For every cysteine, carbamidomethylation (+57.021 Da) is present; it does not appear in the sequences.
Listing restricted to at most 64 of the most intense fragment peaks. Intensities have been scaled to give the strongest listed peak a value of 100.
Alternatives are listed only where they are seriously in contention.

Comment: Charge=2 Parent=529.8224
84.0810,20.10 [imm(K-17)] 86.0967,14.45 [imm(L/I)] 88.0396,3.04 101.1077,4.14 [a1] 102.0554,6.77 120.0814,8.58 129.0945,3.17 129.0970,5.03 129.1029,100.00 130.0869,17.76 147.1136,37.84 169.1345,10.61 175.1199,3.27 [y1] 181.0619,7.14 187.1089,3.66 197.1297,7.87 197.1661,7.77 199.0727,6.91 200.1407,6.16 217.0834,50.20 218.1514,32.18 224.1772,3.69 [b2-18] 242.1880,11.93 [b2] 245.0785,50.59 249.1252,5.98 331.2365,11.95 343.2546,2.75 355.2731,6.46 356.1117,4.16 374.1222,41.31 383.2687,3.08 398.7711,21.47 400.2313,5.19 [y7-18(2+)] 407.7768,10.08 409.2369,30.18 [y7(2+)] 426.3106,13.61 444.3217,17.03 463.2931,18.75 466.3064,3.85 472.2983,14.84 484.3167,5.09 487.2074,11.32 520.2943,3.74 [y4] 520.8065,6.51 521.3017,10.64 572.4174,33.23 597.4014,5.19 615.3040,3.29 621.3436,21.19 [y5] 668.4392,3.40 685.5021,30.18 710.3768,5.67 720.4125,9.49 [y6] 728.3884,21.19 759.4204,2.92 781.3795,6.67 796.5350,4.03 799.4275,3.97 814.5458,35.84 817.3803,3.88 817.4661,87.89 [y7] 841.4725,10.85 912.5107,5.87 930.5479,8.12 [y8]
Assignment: KLPVTTMLR, probability 99%
Formula: C47H87N13O12S
Error: -1.5 ppm
Bonds covered: 6 of 8
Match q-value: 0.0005
Organism: Prevotella intermedia
Stretches of unproven order: T6-L8
Another precursor seems to contribute: DEEIKLIAK (2+), giving 147.1136 y1 | 218.1514 y2 | 245.0785 b2 | 331.2365 y3 | 374.1222 b3 | 444.3217 y4 | 487.2074 b4 | 572.4174 y5 | 615.3040 b5 | 685.5021 y6 | 728.3884 b6 | 814.5458 y7 | 841.4725 b7 | 912.5107 b8

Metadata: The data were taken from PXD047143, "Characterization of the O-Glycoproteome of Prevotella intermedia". organism=Prevotella intermedia ATCC 25611 = DSM 20706. Proteolytic enzyme: trypsin. What were the spectra measured on? Orbitrap Fusion Lumos.